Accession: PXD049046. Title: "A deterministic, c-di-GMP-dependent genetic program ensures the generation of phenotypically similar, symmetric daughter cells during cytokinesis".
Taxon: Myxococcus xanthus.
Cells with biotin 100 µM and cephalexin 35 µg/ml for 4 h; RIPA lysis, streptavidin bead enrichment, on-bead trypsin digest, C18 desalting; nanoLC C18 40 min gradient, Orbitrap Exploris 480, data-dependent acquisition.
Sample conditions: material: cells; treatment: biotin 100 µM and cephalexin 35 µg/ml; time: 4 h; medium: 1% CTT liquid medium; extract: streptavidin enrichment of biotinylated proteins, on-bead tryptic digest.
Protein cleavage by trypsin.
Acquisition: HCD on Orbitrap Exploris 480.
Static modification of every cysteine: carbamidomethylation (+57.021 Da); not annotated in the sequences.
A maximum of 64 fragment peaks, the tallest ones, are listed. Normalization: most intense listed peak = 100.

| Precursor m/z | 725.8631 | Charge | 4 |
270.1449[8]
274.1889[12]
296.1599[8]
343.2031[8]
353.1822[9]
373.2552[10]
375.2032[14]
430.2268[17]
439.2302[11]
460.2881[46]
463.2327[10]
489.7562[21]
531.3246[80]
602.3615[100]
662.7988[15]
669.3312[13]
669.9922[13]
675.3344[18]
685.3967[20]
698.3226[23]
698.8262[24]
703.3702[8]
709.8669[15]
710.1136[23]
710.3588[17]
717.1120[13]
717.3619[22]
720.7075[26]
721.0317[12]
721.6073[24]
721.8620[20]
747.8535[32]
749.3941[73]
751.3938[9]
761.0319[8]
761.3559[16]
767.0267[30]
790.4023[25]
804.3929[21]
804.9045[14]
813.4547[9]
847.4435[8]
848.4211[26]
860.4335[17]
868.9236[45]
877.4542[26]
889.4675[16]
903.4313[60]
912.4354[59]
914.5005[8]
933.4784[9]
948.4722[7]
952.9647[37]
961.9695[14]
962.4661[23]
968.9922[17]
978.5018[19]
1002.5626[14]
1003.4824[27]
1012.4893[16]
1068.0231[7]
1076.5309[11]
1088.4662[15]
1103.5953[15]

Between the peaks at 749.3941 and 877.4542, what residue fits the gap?
A residue mass of 128.0586, that of glutamine (Q), matches the observed gap of 128.0601.

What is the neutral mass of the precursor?
2899.423 Da = 4 × (m/z − 1.00728).

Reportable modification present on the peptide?
Yes. Present: oxidation on M21.

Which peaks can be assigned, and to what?
274.1889 → y2
373.2552 → y3
460.2881 → y4
531.3246 → y5
602.3615 → y6
749.3941 → y7
375.2032 → y7(2+)
877.4542 → y8
439.2302 → y8(2+)
978.5018 → y9
489.7562 → y9(2+)
1088.4662 → b10
662.7988 → b12(2+)
698.3226 → b13(2+)
747.8535 → b14(2+)
804.3929 → b15(2+)
868.9236 → b16(2+)
912.4354 → b17(2+)
961.9695 → b18(2+)
1012.4893 → b19(2+)
675.3344 → b19(3+)
1076.5309 → b20(2+)
767.0267 → b21(3+)
685.3967 → y7-CH4SO
343.2031 → y7-CH4SO(2+)
813.4547 → y8-CH4SO
860.4335 → y8-NH3
430.2268 → y8-H2O(2+)
914.5005 → y9-CH4SO
903.4313 → b17-H2O(2+)
952.9647 → b18-H2O(2+)
1003.4824 → b19-H2O(2+)
1068.0231 → b20-NH3(2+)
709.8669 → parent-CH4SO(4+)
721.6073 → parent-NH3(4+)
698.8262 → b13(2+) iso1
710.1136 → parent-CH4SO(4+) iso1
710.3588 → parent-CH4SO(4+) iso2
721.8620 → parent-NH3(4+) iso1
962.4661 → b18(2+) iso1

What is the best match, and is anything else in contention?
VEDGKEESVDVHAVLESVTQM[Oxidation]AASVVR
Match confidence: firm
Looks chimeric with: QLAGLDFCAVTLVSEVDGKR (3+, m/z 726.71): y6 703.3702, y7 790.4023, y8 889.4675, y9 1002.5626